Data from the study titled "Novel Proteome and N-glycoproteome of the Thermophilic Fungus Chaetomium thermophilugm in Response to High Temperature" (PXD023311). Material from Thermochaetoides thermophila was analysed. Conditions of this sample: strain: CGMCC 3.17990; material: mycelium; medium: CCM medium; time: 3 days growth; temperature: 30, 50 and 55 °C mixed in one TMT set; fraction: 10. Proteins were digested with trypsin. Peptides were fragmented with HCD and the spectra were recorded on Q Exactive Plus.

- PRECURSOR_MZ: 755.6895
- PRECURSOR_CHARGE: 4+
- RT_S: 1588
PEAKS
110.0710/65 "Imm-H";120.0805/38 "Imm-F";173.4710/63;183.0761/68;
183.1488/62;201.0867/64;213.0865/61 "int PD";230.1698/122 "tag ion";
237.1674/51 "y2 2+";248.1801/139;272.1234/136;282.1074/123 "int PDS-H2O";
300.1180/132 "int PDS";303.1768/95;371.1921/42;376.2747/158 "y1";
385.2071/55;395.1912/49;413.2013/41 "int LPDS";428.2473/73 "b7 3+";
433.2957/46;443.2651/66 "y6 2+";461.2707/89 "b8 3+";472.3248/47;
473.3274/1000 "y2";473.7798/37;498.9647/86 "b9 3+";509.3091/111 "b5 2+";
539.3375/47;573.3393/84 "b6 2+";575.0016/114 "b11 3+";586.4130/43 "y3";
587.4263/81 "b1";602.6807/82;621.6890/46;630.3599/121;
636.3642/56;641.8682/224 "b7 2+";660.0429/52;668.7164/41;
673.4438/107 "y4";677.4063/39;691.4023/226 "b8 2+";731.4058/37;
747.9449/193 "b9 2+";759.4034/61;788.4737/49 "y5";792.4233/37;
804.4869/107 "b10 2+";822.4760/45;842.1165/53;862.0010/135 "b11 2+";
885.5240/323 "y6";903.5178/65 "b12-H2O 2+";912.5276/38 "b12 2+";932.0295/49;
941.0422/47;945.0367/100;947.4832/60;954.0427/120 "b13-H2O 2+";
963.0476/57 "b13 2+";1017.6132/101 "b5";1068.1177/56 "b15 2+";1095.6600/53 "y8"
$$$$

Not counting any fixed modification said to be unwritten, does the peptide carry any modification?
Yes. To be listed: a TMT 6/10/11-plex tag on the N-terminus, a TMT 6/10/11-plex tag on K1, deamidation on N5 and a TMT 6/10/11-plex tag on K21.

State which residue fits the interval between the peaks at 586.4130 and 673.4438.
The observed gap, 87.0308, agrees with the residue mass of serine (S), 87.0320.

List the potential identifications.
(+229.16)-K(+229.16)PAFN(+0.98)QHVLLDTTPLPDSIPK(+229.16)
ID confidence: 0.95
Alternative assignments: -

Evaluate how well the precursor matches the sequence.
Error -2.4 ppm vs. calculated m/z 755.6913.